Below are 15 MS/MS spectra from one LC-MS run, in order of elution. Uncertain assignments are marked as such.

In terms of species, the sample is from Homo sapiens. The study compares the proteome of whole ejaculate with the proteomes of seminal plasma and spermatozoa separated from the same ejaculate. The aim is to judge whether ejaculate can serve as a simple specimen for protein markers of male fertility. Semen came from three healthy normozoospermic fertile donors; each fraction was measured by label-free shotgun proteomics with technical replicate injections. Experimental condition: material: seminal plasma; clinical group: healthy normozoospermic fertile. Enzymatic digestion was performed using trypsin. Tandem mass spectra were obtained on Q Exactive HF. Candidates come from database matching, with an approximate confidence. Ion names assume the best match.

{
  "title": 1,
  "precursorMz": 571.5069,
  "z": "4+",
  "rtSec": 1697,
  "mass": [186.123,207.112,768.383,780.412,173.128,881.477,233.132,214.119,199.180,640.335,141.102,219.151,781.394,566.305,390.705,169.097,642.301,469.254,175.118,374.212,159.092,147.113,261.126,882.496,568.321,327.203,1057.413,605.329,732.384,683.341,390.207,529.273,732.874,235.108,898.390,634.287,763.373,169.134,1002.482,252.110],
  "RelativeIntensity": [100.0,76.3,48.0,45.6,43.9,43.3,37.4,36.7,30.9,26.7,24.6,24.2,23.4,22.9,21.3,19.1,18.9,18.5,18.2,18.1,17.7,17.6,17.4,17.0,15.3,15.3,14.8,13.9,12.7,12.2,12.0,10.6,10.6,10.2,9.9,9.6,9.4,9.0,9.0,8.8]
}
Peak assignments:
175.12,y1
207.11,a2
235.11,b2
390.21,y3
642.30,y5
1057.41,y9
Candidate peptides:
1. SFSIQYTYHVDANDHDQSR (likely)
Precursor neutral mass: 2281.998 Da

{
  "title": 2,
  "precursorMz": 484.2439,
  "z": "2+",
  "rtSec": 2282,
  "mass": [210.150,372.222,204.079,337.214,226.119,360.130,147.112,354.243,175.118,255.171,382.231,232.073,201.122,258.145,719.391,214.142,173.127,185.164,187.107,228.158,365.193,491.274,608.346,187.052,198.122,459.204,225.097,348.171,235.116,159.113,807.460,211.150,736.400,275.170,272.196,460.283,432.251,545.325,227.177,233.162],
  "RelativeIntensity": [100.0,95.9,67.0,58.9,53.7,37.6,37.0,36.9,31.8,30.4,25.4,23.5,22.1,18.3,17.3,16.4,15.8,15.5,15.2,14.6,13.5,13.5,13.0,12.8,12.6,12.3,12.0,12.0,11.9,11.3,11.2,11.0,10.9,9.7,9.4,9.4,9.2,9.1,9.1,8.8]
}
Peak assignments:
147.11,y1
204.08,a2
232.07,b2
258.15,y2-NH3
275.17,y2
360.13,b3
365.19,int. QVH
372.22,y3
459.20,b4
608.35,y5
719.39,y6-NH3
736.40,y6
807.46,y7
Candidate peptides:
1. C(cam)AQVHPQK (near certain)
Matched intensity: 38%; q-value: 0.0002; From protein: Prostate-specific antigen (KLK3, P07288); Taxon: Homo sapiens; Precursor neutral mass: 966.473 Da

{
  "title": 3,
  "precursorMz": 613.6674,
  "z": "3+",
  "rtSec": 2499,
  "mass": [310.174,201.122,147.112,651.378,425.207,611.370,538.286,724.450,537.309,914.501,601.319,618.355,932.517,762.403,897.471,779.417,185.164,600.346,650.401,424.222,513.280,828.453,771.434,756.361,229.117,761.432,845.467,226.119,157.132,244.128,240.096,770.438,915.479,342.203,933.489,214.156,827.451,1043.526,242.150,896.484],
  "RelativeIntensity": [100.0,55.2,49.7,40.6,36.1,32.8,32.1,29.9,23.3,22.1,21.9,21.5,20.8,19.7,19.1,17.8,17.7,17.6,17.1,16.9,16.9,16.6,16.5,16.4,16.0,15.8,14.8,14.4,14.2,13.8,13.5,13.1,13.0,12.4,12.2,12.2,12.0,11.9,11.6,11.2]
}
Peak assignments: nothing assigned
Candidate peptides: unknown
Precursor neutral mass: 1837.980 Da

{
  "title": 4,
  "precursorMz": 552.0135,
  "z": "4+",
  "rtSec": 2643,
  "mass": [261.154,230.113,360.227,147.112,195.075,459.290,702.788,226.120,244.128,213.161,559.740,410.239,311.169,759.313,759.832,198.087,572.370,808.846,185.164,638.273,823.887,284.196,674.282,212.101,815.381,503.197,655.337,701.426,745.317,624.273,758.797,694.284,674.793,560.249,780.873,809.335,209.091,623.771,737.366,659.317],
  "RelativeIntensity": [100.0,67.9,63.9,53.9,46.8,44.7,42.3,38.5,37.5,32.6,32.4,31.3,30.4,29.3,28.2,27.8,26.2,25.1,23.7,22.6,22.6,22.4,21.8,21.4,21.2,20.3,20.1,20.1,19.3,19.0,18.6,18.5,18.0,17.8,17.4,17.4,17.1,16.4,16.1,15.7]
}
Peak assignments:
147.11,y1
185.16,int. VL-CO
212.10,b2-H2O
213.16,int. VL
230.11,b2
244.13,y2-NH3
261.15,y2
360.23,y3
459.29,y4
572.37,y5
655.34,y11++
701.43,y6
815.38,y14-NH3++
823.89,y14++
Candidate peptides:
1. TQGGSQSSYVLQTEELVVNK with a calcium ion in place of two protons (+37.947 Da); the site is not settled (toss-up)
Precursor neutral mass: 2204.025 Da

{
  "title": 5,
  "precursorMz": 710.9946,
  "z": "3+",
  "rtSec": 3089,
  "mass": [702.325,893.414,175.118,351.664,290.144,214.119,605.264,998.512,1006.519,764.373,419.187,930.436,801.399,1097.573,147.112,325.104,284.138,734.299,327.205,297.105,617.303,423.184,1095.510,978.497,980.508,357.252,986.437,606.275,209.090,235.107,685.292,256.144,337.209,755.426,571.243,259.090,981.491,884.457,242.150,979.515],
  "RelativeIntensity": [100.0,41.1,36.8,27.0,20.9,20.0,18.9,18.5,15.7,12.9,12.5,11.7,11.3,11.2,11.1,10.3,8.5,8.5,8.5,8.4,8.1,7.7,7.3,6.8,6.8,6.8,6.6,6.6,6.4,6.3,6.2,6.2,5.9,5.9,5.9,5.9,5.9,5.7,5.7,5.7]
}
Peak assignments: nothing assigned
Candidate peptides: no peptide assigned
Precursor neutral mass: 2129.962 Da

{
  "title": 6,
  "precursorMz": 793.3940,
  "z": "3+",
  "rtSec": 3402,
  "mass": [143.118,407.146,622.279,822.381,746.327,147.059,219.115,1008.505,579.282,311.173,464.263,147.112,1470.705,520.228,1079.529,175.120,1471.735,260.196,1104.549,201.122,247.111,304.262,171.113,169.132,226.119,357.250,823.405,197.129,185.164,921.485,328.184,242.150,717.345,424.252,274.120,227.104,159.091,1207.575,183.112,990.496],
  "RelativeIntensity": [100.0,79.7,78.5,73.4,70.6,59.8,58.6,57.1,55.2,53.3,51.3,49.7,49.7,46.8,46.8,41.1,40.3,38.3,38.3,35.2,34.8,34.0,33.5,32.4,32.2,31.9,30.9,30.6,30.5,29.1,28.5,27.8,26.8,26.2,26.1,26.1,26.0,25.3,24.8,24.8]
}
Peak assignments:
147.11,y1
183.11,b2-CH4SO
219.12,a2
247.11,b2
260.20,y2
311.17,int. PVN
407.15,b3
424.25,int. PVNL
520.23,b4
622.28,y5
746.33,b6
921.49,y8
990.50,y9-H2O
1008.51,y9
1079.53,y10
1207.58,y11
Candidate peptides:
1. M(ox)VC(cam)LPEPVNLQASVTVSC(cam)DLK selected as M+2 (very likely)
Matched intensity: 44%; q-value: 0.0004; From protein: Phospholipase A1 member A (PLA1A, Q53H76); Taxon: Homo sapiens; Precursor neutral mass: 2377.160 Da (M+2 peak)

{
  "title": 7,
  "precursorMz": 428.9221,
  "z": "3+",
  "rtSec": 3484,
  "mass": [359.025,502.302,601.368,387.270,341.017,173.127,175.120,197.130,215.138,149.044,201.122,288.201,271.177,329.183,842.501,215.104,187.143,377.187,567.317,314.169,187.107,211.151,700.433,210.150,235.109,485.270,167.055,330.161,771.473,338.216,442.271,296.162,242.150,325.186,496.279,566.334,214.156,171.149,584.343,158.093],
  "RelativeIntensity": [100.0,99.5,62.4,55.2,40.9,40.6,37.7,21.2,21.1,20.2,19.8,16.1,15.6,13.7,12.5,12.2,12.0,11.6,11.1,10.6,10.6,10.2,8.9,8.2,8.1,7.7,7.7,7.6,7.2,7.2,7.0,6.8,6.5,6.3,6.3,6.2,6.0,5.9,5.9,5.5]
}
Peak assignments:
158.09,y1-NH3
173.13,a2
175.12,y1
187.11,int. VD-CO
201.12,b2
214.16,int. QI-CO
215.10,int. VD
242.15,int. QI
271.18,y2-NH3
288.20,y2
329.18,b3
387.27,y3
442.27,b4
485.27,y4-NH3
496.28,b5-NH3
502.30,y4
566.33,b6-H2O
567.32,b6-NH3
584.34,b6
601.37,y5
700.43,y6
771.47,y7
842.50,y8
Candidate peptides:
1. TVQIAAVVDVIR selected as M+1 (toss-up)
2. TVQ(deam)IAAVVDVIR (toss-up)
The 1 Da shift has two readings: isotope or deamidation.
From protein: Prolactin-inducible protein (PIP, P12273); Taxon: Homo sapiens; Precursor neutral mass: 1283.744 Da (M+1 peak)

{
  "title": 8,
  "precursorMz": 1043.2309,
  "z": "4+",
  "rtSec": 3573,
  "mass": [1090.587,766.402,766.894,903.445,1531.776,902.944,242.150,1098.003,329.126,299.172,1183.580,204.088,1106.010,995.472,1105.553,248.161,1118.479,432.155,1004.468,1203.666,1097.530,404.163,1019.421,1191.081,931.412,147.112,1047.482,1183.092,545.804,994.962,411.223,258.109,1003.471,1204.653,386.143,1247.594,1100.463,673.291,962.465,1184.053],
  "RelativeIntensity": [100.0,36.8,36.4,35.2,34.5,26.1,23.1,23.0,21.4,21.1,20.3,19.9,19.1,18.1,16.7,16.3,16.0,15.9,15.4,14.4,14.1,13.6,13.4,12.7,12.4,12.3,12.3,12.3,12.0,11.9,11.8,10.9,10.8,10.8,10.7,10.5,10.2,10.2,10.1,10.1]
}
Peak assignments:
147.11,y1
242.15,int. LQ
248.16,y2
299.17,int. LQG
329.13,int. PC(cam)A
411.22,y3
545.80,y9++
766.40,y13++
902.94,y16++
903.45,y16++ 13C
1003.47,y17-NH3++
1019.42,b11
1090.59,y9
1097.53,y19-NH3++
1100.46,b12-H2O
1106.01,y19++
1118.48,b12
1191.08,y21++
1203.67,y10
1531.78,y13
Candidate peptides:
1. STC(cam)SGDSGGPLVC(cam)NGVLQGITSW(diox)GSEPC(cam)ALPERPSLYTK (long shot)
Precursor neutral mass: 4168.894 Da

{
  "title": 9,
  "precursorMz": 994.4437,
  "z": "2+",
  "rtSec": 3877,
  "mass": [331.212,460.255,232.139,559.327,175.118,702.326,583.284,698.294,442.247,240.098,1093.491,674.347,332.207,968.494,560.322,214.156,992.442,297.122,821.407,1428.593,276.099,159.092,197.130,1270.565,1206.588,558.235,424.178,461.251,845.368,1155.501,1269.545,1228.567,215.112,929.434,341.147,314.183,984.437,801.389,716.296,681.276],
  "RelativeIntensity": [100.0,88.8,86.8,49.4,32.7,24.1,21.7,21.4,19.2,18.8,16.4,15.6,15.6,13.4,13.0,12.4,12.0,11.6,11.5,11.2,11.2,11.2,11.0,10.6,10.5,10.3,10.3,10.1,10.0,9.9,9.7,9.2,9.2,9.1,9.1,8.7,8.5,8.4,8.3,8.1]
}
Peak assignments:
175.12,y1
215.11,y2-NH3
232.14,y2
240.10,b2-H2O
314.18,y3-NH3
331.21,y3
341.15,b3-H2O
442.25,y4-H2O
460.26,y4
559.33,y5
681.28,y6-NH3
698.29,y6
845.37,y7
992.44,y8
1155.50,y9
1269.55,y10
Candidate peptides:
1. EQTFGGVNYFFDVEVGR with an aluminium ion in place of three protons (+23.958 Da) (unlocalised) (very likely)
From protein: Cystatin-S (CST4, P01036); Taxon: Homo sapiens; Precursor neutral mass: 1986.873 Da

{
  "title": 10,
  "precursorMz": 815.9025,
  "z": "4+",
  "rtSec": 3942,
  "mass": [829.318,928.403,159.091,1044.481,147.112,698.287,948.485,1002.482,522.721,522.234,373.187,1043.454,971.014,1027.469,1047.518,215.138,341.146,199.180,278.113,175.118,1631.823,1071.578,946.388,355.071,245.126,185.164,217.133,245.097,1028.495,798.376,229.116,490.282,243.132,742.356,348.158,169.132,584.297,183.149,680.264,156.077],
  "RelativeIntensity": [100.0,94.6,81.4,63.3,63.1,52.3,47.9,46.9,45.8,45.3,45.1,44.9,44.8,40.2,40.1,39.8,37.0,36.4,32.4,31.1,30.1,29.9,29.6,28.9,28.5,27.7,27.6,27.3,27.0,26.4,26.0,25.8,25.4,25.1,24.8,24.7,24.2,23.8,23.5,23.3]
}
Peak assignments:
147.11,y1
159.09,imm(W)
373.19,int. PM(ox)K
490.28,y4
698.29,b6
829.32,b7
928.40,b8
948.49,y8
1002.48,y18++
1027.47,b9
1631.82,y15
Candidate peptides:
1. AHSDTWMVVLDPM(ox)KPGGPFEVMAQQTLEK selected as M+2 (likely)
2. AHSDTWMVVLDPMKP(ox)GGPFEVMAQQTLEK selected as M+2 (long shot)
3. AHSDTWMVVLDPMKPGGPFEVM(ox)AQQTLEK selected as M+2 (long shot)
The peaks do not settle the modification site.
From protein: Sialate O-acetylesterase (SIAE, Q9HAT2); Taxon: Homo sapiens; Precursor neutral mass: 3259.581 Da (M+2 peak)

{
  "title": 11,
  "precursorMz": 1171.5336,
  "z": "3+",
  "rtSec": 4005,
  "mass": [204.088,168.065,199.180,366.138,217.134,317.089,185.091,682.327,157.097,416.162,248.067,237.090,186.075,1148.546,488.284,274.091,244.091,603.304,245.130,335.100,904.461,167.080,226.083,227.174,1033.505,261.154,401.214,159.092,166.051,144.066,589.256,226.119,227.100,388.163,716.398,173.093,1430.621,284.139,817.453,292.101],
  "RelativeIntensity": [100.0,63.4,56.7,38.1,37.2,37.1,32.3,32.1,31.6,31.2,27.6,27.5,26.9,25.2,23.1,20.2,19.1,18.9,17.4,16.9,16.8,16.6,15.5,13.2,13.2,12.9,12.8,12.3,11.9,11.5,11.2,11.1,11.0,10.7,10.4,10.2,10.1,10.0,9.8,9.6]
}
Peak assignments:
159.09,imm(W)
199.18,a2
227.17,b2
261.15,y2
488.28,y4
603.30,y5
716.40,y6
817.45,y7
904.46,y8
1033.51,y9
1148.55,y10
Candidate peptides:
1. LIPSPFPEVWHTMDDNEENLDESTIDNLNK (very likely)
Matched intensity: 23%; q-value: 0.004; From protein: Glutaminyl-peptide cyclotransferase (QPCT, Q16769); Taxon: Homo sapiens; Precursor neutral mass: 3511.579 Da

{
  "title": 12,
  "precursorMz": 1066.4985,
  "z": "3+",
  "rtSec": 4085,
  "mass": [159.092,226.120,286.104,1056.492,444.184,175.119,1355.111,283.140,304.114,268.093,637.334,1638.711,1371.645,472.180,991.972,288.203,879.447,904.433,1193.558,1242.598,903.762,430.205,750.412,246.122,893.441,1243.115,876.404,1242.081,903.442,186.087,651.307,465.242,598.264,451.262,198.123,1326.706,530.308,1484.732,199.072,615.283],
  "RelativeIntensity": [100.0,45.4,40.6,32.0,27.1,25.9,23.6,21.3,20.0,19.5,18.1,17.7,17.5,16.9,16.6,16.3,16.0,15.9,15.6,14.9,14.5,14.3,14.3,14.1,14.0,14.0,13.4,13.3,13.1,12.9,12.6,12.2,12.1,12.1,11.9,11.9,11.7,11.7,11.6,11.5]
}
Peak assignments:
159.09,imm(W)
175.12,y1
199.07,b2-H2O
283.14,int. PQG
286.10,b3-H2O
288.20,y2
304.11,b3
430.21,int. PQGF
451.26,y3
472.18,b4-H2O
615.28,int. PQGFGQ
637.33,y5
750.41,y6
879.45,y7
1242.08,y21++
Candidate peptides:
1. ESSWPQGFGQLTQLGME(me)QHYELGEYIR (long shot)
Precursor neutral mass: 3196.474 Da

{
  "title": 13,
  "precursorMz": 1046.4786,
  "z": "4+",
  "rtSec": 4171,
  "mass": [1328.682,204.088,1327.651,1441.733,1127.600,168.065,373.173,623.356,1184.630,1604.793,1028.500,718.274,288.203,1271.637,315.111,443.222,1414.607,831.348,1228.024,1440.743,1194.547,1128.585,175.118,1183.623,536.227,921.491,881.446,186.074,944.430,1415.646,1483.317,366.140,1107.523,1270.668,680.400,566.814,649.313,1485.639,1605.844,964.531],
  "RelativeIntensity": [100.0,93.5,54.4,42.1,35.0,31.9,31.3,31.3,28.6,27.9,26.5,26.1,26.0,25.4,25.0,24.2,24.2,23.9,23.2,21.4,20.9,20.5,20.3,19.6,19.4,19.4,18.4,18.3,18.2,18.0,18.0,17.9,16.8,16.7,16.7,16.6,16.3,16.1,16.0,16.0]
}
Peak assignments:
175.12,y1
315.11,int. PGC(cam)
443.22,y3
718.27,y5
831.35,y6
881.45,b8
944.43,y7
1028.50,b9
1107.52,y8
1127.60,b10
1194.55,y9
1228.02,y20++
1414.61,y11
1485.64,y12
Candidate peptides:
1. IPVGHVDYFVNGGQDQPGC(cam)PTFFYAGYSYLIC(cam)DHMR selected as M+2 (likely)
2. IPVGHVDYFVN(deam)GGQDQPGC(cam)PTFFYAGYSYLIC(cam)DHMR selected as M+1 (long shot)
The 1 Da shift has two readings: isotope or deamidation.
From protein: Phospholipase A1 member A (PLA1A, Q53H76); Taxon: Homo sapiens; Precursor neutral mass: 4181.885 Da (M+2 peak)

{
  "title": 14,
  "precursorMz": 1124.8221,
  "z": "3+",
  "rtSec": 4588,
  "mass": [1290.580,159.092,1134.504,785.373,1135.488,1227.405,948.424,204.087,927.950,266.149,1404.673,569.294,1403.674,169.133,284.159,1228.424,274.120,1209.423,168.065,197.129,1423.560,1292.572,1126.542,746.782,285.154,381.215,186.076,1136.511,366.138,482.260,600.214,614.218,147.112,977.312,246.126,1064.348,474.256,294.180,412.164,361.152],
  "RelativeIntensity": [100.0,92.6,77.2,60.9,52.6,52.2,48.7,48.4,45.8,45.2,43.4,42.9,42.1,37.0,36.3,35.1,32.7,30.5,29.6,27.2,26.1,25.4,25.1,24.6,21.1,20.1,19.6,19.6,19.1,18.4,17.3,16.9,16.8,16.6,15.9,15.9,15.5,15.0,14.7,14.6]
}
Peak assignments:
147.11,y1
159.09,imm(W)
169.13,int. PV-CO
197.13,int. PV
266.15,int. PVS-H2O
274.12,int. SW
284.16,int. PVS
285.15,y5++
294.18,y2
361.15,int. SWS
381.22,y3
482.26,y4
569.29,y5
614.22,b10++
746.78,b13-H2O++
785.37,y7
948.42,y8
977.31,b8
1064.35,b9
1134.50,y9
1209.42,b10-H2O
1227.41,b10
1290.58,y11
1403.67,y12
1404.67,y12 13C
1423.56,b12
Candidate peptides:
1. C(cam)GENMHM(ox)TSYPVSWSSVIGVWYSESTSFK (toss-up)
2. C(cam)GENM(ox)HMTSYPVSWSSVIGVWYSESTSFK (toss-up)
The peaks do not settle the modification site.
From protein: Cysteine-rich secretory protein 1 (CRISP1, P54107); Taxon: Homo sapiens; Precursor neutral mass: 3371.444 Da

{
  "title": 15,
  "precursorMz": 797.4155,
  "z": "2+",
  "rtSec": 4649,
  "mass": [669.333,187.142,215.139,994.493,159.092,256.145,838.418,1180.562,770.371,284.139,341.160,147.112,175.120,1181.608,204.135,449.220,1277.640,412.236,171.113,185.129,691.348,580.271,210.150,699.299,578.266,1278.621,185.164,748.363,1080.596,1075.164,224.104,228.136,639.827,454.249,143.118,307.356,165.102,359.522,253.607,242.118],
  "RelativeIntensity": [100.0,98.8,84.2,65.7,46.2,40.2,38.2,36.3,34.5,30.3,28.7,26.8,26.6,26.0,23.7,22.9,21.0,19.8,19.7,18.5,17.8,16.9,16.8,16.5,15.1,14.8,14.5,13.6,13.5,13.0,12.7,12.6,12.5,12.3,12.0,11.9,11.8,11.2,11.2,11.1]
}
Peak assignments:
147.11,y1
159.09,imm(W)
187.14,a2
204.14,y2
215.14,b2
256.15,int. PW-CO
284.14,int. PW
341.16,int. PWG
449.22,y4
578.27,y5
691.35,y6
838.42,y7
994.49,y9
1180.56,y10
1277.64,y11
Candidate peptides:
1. TLTPWGVFLENMGK selected as M+1 (near certain)
Matched intensity: 55%; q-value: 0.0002; From protein: Contactin-associated protein-like 2 (CNTNAP2, Q9UHC6); Taxon: Homo sapiens; Precursor neutral mass: 1592.816 Da (M+1 peak)